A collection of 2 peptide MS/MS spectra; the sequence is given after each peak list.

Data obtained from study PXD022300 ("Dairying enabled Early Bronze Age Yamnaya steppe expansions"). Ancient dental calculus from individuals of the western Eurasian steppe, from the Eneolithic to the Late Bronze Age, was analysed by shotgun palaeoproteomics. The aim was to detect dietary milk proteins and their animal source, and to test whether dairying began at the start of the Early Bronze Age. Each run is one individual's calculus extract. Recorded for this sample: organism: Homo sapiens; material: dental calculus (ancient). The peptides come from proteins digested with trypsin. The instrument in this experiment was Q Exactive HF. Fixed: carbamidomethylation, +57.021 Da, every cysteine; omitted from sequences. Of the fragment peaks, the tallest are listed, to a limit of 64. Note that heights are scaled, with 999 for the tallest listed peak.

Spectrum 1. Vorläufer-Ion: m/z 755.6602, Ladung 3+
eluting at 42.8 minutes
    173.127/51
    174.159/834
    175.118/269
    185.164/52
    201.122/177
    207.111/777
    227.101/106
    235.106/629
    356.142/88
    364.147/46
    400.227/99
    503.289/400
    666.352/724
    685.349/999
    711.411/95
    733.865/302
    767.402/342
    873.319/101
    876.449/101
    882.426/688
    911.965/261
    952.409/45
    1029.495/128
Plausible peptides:
1. AYEPDGM(ox)TPEEFDTYGATVR	90%
Labelled peaks:
    173.127/51 "internal-TV-CO"
    174.159/834 "?"
    175.118/269 "y1"
    185.164/52 "?"
    201.122/177 "internal-TV"
    207.111/777 "a2"
    227.101/106 "internal-EP"
    235.106/629 "b2"
    356.142/88 "internal-PEE"
    364.147/46 "b3"
    400.227/99 "?"
    503.289/400 "y5"
    666.352/724 "y6"
    685.349/999 "?"
    711.411/95 "?"
    733.865/302 "?"
    767.402/342 "y7"
    873.319/101 "?"
    876.449/101 "?"
    882.426/688 "y8"
    911.965/261 "?"
    952.409/45 "?"
    1029.495/128 "y9"

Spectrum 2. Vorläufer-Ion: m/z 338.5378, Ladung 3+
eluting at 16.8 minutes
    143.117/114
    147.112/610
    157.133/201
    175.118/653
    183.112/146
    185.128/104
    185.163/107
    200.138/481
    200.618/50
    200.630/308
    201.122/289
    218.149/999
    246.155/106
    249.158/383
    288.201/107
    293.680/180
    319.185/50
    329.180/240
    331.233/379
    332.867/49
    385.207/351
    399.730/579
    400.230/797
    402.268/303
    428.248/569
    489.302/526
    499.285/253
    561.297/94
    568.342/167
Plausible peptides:
1. AKEVPSAIAK	99%
Labelled peaks:
    143.117/114 "?"
    147.112/610 "y1"
    157.133/201 "internal-AI-CO"
    175.118/653 "?"
    183.112/146 "b2-NH3"
    185.128/104 "internal-AI"
    185.163/107 "?"
    200.138/481 "b2"
    200.618/50 "?"
    200.630/308 "?"
    201.122/289 "y2-NH3"
    218.149/999 "y2"
    246.155/106 "?"
    249.158/383 "?"
    288.201/107 "?"
    293.680/180 "y6²⁺"
    319.185/50 "?"
    329.180/240 "b3"
    331.233/379 "y3"
    332.867/49 "?"
    385.207/351 "?"
    399.730/579 "?"
    400.230/797 "?"
    402.268/303 "y4"
    428.248/569 "b4"
    489.302/526 "y5"
    499.285/253 "?"
    561.297/94 "?"
    568.342/167 "y6-H2O"